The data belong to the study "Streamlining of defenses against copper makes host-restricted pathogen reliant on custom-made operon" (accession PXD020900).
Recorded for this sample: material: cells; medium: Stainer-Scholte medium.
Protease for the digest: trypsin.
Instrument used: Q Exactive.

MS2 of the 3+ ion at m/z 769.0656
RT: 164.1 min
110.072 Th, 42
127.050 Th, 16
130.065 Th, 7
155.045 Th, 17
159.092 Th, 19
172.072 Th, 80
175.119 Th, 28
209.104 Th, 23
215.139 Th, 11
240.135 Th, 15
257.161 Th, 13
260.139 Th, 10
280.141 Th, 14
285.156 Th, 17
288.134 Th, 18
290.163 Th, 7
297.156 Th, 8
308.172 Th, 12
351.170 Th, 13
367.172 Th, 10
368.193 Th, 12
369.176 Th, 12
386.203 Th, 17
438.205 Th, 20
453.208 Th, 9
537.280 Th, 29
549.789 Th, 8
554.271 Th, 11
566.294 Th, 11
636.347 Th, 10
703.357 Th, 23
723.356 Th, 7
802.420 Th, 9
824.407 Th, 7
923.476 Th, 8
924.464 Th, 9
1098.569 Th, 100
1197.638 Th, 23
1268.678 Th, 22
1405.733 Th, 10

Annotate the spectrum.
ion	m/z
y1	175.119
y3	453.208
y4	566.294
y5	703.357
y6	802.420
y9	1098.569
y9^2+	549.789
y10	1197.638
y11	1268.678
y12	1405.733
b2	172.072
b3	285.156
b4	386.203
b2-17	155.045
b4-18	368.193
b4-17	369.176
b5-18	554.271
a3	257.161
internal-AH	209.104
internal-IT	215.139
internal-TW-28	260.139
internal-AAH	280.141
internal-TW	288.134
internal-PAQ	297.156
internal-HAV	308.172
internal-SAAH	367.172
immonium H	110.072
immonium W	159.092

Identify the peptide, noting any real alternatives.
GNITWVSAAHAVPAQVHLYDR
Assignment confidence: confident, 99%